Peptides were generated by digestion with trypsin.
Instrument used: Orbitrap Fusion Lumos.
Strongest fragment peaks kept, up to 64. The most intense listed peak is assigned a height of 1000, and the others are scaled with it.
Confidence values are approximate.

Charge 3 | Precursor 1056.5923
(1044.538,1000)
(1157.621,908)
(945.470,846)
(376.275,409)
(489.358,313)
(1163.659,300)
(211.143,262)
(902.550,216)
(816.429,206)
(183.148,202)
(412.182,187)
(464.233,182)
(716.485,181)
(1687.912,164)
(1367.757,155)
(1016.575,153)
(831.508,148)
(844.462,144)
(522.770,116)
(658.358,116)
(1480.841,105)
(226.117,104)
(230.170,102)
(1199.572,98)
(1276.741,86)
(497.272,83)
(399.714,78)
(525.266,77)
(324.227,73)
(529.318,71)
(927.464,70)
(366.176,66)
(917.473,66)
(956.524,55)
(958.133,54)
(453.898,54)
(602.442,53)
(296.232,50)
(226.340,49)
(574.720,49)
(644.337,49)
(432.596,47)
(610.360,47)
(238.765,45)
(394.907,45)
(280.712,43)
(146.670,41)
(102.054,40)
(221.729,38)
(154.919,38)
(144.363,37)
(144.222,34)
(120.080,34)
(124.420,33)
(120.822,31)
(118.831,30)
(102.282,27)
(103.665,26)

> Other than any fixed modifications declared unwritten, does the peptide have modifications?
Yes, it has a TMT 6/10/11-plex tag on the N-terminus and a TMT 6/10/11-plex tag on K26.

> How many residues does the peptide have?
Number of residues: 26.

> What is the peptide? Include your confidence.
(+229.16)-GIEEGTEVIPLIPGAGEIFNADNIIK(+229.16) - 99%

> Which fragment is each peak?
376.275 y1
489.358 y2
602.442 y3
716.485 y4
831.508 y5
902.550 y6
1163.659 y8
1276.741 y9
1687.912 y14
844.462 y14^2
529.318 b3
658.358 b4
816.429 b6
945.470 b7
1044.538 b8
1157.621 b9
1367.757 b11
1480.841 b12
927.464 b7-H2O
917.473 a7
183.148 int. IP-CO
211.143 int. IP
226.117 int. PGA
324.227 int. IPL
412.182 int. PGAGE
525.266 int. PGAGEI
102.054 immonium E
120.080 immonium F
230.170 whole tag

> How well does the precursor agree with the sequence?
Calculated m/z 1056.5917 implies an error of +0.6 ppm.